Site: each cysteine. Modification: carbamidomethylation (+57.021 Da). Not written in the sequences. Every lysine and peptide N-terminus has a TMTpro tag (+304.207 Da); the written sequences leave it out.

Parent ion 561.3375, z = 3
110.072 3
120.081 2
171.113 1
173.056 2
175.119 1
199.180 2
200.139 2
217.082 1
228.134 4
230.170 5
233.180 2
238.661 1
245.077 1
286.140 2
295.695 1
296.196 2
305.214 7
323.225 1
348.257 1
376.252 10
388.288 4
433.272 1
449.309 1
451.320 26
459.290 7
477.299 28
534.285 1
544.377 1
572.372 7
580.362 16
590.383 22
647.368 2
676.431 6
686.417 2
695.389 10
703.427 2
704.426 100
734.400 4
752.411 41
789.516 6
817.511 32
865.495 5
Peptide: ATINLLGDEK
Match confidence: high, 99%
Competing matches: none found
PTMs: only the fixed ones
Theoretical neutral mass: 1680.9907 Da
Precursor mass error: -0.0 ppm
Taxon: Python bivittatus
Observed mass: 1680.991 Da
Ions assigned:
mz,ion
451.320,y1
580.362,y2
695.389,y3
752.411,y4
865.495,y5
376.252,b1
477.299,b2
590.383,b3
704.426,b4
817.511,b5
734.400,y4-H2O
459.290,b2-H2O
572.372,b3-H2O
686.417,b4-H2O
348.257,a1
449.309,a2
676.431,a4
789.516,a5
171.113,internal LG
173.056,internal GD
200.139,internal IN-CO
217.082,internal DE-CO
228.134,internal IN
245.077,internal DE
286.140,internal LGD
305.214,cleaved tag

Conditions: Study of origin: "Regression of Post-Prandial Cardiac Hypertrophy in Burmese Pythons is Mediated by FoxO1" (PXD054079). Source organism: Python bivittatus. Experimental condition: material: heart ventricle tissue; mixed: pooled feeding timepoints (TMT multiplex). Digestion protease: trypsin. Recorded on Q Exactive HF-X. Charge deconvolution was applied to those fragments whose charge was readable.